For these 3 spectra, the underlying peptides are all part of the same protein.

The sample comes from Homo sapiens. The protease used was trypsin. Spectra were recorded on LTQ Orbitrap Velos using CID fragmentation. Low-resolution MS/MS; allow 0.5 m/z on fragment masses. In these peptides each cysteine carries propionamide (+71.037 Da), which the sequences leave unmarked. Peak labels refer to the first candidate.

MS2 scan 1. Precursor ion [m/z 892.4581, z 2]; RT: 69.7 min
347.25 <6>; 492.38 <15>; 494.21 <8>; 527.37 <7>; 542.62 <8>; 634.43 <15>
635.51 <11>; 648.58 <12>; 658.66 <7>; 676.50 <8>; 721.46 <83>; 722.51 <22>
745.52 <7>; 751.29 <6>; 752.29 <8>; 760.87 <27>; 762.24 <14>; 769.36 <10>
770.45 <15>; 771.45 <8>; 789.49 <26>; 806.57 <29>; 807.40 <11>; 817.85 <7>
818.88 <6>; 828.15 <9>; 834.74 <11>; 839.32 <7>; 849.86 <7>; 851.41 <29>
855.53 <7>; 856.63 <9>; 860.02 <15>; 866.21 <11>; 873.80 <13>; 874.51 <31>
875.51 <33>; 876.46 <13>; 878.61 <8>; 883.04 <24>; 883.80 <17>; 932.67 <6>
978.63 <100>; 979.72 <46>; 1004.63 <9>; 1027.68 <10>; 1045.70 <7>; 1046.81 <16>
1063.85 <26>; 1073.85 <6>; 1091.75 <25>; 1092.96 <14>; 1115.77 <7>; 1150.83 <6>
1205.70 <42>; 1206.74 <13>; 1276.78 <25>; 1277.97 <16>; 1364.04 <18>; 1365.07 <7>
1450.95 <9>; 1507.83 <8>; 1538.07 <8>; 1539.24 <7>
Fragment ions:
347.25  y(3)
634.43  y(6)
676.50  b(7)-NH3
721.46  y(7)
722.51  y(7) M+1
789.49  b(8)-NH3
806.57  b(8)
807.40  b(8) M+1
874.51  y(9)-NH3
875.51  b(9)-H2O
876.46  b(9)-H2O M+1
932.67  b(10)-H2O
978.63  y(10)
979.72  y(10) M+1
1045.70  b(11)-H2O
1091.75  y(11)
1150.83  b(12)
1205.70  y(12)
1206.74  y(12) M+1
1276.78  y(13)
1277.97  y(13) M+1
1450.95  y(15)
1507.83  b(16)-NH3
Putative IDs:
1. VFSSSANLSGISSAESLK	0.99

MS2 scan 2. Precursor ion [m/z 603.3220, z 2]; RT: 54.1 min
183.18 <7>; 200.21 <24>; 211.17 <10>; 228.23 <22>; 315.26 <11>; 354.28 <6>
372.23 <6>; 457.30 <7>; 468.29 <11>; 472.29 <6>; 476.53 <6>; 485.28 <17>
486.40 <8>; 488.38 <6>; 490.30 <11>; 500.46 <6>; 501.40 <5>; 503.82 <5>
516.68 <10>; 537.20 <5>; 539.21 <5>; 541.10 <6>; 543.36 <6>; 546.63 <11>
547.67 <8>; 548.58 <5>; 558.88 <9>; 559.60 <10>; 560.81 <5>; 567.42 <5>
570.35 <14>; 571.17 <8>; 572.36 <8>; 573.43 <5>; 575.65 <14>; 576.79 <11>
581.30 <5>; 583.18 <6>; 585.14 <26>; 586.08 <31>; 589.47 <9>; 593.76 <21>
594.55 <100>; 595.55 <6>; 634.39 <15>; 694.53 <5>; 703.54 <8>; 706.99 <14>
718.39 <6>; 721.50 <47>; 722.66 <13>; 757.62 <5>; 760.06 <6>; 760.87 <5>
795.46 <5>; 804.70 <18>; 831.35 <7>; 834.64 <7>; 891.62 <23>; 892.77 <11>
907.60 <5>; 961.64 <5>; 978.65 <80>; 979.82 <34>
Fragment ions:
200.21  a(2)
211.17  b(2)-NH3
228.23  b(2)
315.26  b(3)
354.28  b(4)-H2O
372.23  b(4)
457.30  a(5)
468.29  b(5)-NH3
485.28  b(5)
546.63  y(11)(2+)
572.36  b(6)
594.55  precursor-H2O(2+)
634.39  y(6)
703.54  y(7)-H2O
721.50  y(7)
722.66  y(7) M+1
834.64  y(8)
891.62  y(9)
892.77  y(9) M+1
961.64  y(10)-NH3
978.65  y(10)
979.82  y(10) M+1
Putative IDs:
1. NLSGISSAESLK	0.99

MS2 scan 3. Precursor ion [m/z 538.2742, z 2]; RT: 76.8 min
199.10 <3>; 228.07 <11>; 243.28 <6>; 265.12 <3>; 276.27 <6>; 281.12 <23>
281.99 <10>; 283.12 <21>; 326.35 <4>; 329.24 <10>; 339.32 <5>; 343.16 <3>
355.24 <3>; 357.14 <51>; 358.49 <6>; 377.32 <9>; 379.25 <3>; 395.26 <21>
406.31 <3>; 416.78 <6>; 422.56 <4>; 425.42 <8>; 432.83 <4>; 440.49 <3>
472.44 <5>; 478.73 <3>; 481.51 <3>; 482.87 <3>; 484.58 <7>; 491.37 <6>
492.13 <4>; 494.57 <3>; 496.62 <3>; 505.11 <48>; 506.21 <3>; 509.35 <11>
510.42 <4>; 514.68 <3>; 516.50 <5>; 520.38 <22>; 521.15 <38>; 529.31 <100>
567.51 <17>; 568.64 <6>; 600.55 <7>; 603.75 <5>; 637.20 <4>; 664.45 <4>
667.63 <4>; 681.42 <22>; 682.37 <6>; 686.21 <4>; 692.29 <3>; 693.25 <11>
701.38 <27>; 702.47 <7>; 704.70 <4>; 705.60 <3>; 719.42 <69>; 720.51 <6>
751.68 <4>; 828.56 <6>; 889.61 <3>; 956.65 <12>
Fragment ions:
228.07  b(3)
329.24  a(4)
339.32  b(4)-H2O
357.14  b(4)
377.32  y(3)-H2O
395.26  y(3)
491.37  y(4)-H2O
509.35  y(4)
510.42  y(4) M+1
529.31  precursor-H2O(2+)
567.51  b(6)
568.64  b(6) M+1
664.45  b(7)-NH3
681.42  b(7)
682.37  b(7) M+1
701.38  y(6)-H2O
719.42  y(6)
720.51  y(6) M+1
828.56  b(8)
956.65  b(9)
Putative IDs:
1. GGLEPINFQT	0.99

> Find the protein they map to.
Ovalbumin (SERPINB14, P01012, Gallus gallus).

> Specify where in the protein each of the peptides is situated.
GGLEPINFQT (128-137), VFSSSANLSGISSAESLK (306-323), NLSGISSAESLK (312-323).

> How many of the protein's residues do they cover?
28 of 386 residues (7%).